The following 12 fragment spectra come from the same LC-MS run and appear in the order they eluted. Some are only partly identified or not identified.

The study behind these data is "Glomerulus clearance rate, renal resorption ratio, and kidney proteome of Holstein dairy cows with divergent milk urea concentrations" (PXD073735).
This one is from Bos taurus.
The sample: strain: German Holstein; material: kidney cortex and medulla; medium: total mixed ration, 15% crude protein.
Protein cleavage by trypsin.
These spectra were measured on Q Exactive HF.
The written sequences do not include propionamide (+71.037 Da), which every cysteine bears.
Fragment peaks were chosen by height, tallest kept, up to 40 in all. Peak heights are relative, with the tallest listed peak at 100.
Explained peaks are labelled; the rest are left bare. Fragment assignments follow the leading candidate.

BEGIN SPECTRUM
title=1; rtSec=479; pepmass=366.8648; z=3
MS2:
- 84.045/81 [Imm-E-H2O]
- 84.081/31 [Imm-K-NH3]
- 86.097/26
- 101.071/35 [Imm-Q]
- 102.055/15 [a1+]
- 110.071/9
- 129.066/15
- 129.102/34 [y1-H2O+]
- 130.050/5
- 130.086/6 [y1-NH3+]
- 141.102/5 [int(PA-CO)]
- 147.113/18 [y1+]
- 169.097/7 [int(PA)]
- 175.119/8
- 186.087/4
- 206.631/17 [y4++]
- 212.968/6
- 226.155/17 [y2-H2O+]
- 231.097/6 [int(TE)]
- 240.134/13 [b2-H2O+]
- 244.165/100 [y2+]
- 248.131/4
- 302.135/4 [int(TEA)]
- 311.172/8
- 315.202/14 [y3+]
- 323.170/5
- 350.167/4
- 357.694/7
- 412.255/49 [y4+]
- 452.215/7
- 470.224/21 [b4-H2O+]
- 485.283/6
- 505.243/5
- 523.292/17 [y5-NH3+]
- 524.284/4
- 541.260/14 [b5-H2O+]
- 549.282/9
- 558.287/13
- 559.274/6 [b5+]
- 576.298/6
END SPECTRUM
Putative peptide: EKTEAQPAPK
Estimated probability: 0.99
Explained intensity: 77%
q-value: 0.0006
Protein: A-kinase anchoring protein 12 (AKAP12, A0A3Q1MSB2)
Species: Bos taurus
Observed mass: 1097.573 Da
Residues whose order the peaks leave open: E1-A5

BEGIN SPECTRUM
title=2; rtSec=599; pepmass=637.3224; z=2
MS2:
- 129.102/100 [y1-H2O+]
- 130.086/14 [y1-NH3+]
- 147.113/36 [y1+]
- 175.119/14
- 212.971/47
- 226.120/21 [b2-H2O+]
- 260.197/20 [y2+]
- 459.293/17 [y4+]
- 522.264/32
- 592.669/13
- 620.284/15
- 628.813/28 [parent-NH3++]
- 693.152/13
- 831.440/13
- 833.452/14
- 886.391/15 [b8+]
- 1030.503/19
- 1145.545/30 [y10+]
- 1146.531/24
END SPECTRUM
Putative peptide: KDAENQEAQLK
Estimated probability: 0.99
Explained intensity: 58%
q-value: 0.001
Protein: Nuclear migration protein nudC (NUDC, Q17QG2)
Species: Bos taurus
Observed mass: 1272.630 Da
Residues whose order the peaks leave open: D2-E7

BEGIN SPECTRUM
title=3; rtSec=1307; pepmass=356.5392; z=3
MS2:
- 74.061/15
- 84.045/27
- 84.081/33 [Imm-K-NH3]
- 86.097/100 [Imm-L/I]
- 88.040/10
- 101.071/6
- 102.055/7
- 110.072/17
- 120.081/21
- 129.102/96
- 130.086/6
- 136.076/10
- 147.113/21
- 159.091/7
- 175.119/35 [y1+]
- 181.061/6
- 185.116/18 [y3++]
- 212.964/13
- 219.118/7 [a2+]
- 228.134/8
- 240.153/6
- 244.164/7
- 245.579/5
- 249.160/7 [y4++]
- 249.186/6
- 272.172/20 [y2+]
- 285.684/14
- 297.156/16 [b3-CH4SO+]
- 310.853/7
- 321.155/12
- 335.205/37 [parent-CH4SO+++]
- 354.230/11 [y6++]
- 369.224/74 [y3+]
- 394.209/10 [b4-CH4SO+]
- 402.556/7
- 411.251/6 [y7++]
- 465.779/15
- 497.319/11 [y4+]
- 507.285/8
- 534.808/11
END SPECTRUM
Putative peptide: M(ox)VNPLKPPR
Estimated probability: 0.99
Explained intensity: 51%
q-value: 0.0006
Protein: Cordon-bleu WH2 repeat protein like 1 (COBLL1, A0A3Q1NNE9)
Species: Bos taurus
Observed mass: 1066.596 Da
Residues whose order the peaks leave open: M1-V2, P4-L5

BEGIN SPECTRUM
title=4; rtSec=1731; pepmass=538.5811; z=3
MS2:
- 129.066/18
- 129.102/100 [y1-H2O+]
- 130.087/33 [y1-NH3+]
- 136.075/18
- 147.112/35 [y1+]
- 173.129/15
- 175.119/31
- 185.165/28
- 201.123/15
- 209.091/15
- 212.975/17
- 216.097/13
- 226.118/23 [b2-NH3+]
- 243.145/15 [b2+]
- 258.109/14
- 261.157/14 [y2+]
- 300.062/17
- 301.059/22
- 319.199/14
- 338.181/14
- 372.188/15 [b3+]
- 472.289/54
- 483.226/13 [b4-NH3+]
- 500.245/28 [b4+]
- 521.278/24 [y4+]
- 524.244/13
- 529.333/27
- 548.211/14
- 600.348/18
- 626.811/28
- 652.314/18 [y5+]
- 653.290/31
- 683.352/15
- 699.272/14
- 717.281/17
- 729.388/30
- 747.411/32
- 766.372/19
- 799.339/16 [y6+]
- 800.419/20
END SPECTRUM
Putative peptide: NKEQLSDM(ox)MM(ox)LNK
Estimated probability: 0.75
Competing matches: NKEQLSDM(ox)M(ox)MLNK [0.15]; NKEQLSDMM(ox)M(ox)LNK [0.10]
Protein: Ras GTPase-activating-like protein IQGAP1 (IQGAP1, A0A3Q1MIB0)
Species: Bos taurus
Observed mass: 1612.721 Da
Another precursor seems to contribute: GM(ox)QSPAEVAEQPTVR (3+, m/z 539.26): y1+ (175.119), y4+ (472.289), y5+ (600.348), b7+ (717.281), y6+ (729.388)

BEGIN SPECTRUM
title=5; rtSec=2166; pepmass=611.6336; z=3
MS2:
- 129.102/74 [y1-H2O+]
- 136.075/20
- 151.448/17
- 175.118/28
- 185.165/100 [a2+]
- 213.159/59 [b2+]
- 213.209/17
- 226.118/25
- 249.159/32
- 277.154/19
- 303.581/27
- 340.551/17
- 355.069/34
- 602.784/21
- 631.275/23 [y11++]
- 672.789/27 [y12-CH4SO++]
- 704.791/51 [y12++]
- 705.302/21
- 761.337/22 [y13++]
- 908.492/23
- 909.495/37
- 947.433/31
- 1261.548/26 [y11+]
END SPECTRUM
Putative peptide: VIVLM(ox)GSTSDLNHCEK
Estimated probability: 0.90
Explained intensity: 51%
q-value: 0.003
Protein: Phosphoribosylaminoimidazole carboxylase (PAICS, F1MN04)
Species: Bos taurus
Observed mass: 1831.879 Da
Residues whose order the peaks leave open: V1-I2, G6-K16

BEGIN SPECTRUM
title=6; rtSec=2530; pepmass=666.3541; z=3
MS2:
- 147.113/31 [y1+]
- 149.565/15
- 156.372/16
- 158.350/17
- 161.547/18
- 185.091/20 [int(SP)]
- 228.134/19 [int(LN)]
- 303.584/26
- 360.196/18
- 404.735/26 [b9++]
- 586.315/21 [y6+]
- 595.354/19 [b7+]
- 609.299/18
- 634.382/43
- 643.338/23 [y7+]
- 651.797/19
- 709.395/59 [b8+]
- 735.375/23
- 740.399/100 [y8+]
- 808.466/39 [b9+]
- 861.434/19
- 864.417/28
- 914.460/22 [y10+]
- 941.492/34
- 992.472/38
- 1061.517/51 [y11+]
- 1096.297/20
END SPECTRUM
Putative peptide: GAGKAPLNVQFSSPGPGDAVK
Estimated probability: 0.90
Explained intensity: 55%
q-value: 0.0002
Protein: Filamin B (FLNB, E1BKX7)
Species: Bos taurus
Observed mass: 1996.040 Da
Residues whose order the peaks leave open: G1-L7, P16-V20

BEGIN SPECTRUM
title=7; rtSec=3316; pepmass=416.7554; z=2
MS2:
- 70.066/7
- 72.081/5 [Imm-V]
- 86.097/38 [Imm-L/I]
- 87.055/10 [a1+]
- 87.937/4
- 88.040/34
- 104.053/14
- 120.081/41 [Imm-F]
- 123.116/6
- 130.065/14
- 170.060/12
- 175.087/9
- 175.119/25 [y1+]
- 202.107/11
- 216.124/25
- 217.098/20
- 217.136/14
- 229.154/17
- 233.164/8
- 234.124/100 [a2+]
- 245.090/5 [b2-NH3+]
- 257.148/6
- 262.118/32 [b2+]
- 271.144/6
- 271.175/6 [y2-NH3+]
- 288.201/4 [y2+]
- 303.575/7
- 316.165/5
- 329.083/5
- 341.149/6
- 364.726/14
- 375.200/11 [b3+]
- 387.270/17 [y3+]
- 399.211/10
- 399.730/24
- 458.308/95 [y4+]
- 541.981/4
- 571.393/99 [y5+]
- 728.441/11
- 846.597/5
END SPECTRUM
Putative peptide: NFLAVLR
Estimated probability: 0.99
Explained intensity: 62%
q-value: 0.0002
Protein: Legumain (LGMN, Q95M12)
Species: Bos taurus
Observed mass: 831.496 Da
Residues whose order the peaks leave open: N1-F2

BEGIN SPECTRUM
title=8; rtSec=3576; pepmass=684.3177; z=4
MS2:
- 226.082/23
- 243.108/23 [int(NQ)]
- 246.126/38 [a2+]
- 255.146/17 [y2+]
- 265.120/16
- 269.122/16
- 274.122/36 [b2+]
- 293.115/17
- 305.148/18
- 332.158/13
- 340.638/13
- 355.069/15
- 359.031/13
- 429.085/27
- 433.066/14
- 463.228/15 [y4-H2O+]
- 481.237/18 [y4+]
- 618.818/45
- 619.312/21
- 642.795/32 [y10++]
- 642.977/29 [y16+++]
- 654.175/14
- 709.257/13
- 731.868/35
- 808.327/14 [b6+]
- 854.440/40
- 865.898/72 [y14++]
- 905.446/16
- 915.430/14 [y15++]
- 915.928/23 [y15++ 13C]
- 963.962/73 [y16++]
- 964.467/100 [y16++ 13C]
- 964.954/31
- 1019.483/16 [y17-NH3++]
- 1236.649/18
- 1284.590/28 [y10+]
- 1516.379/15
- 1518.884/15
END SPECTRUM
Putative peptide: VCYENQPVGEFIHCLQNHPEHV
Estimated probability: 0.90
Explained intensity: 55%
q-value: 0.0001
Protein: Glycerol-3-phosphate dehydrogenase [NAD(+)], cytoplasmic (GPD1, Q5EA88)
Species: Bos taurus
Observed mass: 2733.242 Da
Residues whose order the peaks leave open: V1-C2, Y3-Q6, G9-I12, H13-H18, P19-E20, H21-V22

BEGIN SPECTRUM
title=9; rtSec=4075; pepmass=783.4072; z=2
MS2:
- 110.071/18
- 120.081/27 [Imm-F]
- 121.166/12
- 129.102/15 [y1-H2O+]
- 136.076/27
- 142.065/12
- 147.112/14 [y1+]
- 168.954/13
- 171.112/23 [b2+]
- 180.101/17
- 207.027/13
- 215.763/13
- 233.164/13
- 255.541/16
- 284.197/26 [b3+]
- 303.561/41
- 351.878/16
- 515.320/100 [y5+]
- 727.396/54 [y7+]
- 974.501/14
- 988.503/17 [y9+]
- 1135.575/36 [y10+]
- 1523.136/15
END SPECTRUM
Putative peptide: VAIM(ox)FNFPDPATVK
Estimated probability: 0.99
Explained intensity: 56%
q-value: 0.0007
Protein: Lipopolysaccharide-responsive and beige-like anchor protein (LRBA, A0A3Q1MGD3)
Species: Bos taurus
Observed mass: 1564.800 Da
Residues whose order the peaks leave open: V1-A2, N6-F7, P8-D9, P10-V13

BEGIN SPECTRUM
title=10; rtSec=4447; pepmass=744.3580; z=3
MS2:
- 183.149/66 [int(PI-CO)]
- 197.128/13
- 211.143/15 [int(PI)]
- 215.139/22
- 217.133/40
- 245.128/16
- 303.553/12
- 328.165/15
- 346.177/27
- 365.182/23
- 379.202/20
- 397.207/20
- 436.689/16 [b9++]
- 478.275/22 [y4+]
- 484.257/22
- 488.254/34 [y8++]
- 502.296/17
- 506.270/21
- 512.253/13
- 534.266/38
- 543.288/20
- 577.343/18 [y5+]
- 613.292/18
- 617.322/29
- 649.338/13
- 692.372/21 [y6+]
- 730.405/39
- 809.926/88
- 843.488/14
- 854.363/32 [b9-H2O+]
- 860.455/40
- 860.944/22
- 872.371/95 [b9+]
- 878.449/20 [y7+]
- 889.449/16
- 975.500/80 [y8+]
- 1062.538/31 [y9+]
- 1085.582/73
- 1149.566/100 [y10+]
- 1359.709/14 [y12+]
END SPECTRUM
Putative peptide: EGGAKGDEQPISSPWDVVFGR
Estimated probability: 0.90
Explained intensity: 45%
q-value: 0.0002
Protein: NHL repeat-containing protein 2 (NHLRC2, A4IF69)
Species: Bos taurus
Observed mass: 2230.052 Da
Residues whose order the peaks leave open: E1-Q9, P10-I11, V18-R21

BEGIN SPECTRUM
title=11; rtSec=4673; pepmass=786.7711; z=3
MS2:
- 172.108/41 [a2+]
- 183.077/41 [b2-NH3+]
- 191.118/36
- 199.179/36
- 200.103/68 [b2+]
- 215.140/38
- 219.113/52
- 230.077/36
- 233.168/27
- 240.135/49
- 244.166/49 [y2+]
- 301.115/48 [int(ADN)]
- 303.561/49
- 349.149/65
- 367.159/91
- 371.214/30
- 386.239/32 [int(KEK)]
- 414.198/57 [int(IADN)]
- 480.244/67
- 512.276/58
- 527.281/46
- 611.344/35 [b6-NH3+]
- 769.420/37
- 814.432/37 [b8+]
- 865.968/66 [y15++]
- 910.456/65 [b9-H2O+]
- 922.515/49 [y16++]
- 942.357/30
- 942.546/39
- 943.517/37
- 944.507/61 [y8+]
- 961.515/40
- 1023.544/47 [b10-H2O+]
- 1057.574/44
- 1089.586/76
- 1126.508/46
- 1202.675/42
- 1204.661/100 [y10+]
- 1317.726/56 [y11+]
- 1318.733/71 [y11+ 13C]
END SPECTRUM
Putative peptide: QATTIIADNIIFLSDQIKEKP
Estimated probability: 0.90
Explained intensity: 46%
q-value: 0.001
Protein: Single-stranded DNA-binding protein, mitochondrial (SSBP1, Q32PB0)
Species: Bos taurus
Observed mass: 2357.291 Da
Residues whose order the peaks leave open: Q1-A2, T3-I5, A7-D8, N9-I10, F12-L13, S14-E19, K20-P21

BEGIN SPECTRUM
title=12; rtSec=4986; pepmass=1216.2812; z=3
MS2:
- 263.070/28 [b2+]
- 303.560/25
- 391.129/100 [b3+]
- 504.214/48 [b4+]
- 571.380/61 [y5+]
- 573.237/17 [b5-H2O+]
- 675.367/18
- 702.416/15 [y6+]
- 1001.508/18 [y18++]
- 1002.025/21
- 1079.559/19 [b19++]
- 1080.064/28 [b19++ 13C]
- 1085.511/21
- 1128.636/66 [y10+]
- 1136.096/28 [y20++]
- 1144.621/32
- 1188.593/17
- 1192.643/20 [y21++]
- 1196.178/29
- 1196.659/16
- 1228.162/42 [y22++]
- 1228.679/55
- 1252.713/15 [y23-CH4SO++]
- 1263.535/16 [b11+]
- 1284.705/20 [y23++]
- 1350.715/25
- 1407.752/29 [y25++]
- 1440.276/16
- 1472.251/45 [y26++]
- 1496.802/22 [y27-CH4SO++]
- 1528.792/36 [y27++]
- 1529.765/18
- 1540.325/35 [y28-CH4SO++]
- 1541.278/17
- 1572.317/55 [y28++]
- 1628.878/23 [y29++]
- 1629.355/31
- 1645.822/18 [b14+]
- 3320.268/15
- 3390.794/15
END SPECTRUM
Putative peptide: M(ox)DQLSLEDMLAILRPSLTNM(ox)DVPTEVMPTIIK
Estimated probability: 0.90
Explained intensity: 68%
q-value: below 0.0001
Protein: Carboxylic ester hydrolase (CES3, F1MI11)
Species: Bos taurus
Observed mass: 3645.822 Da
Residues whose order the peaks leave open: M1-D2, D8-M9, L13-R14, P15-N19, M20-V22, P23-V26, P28-K32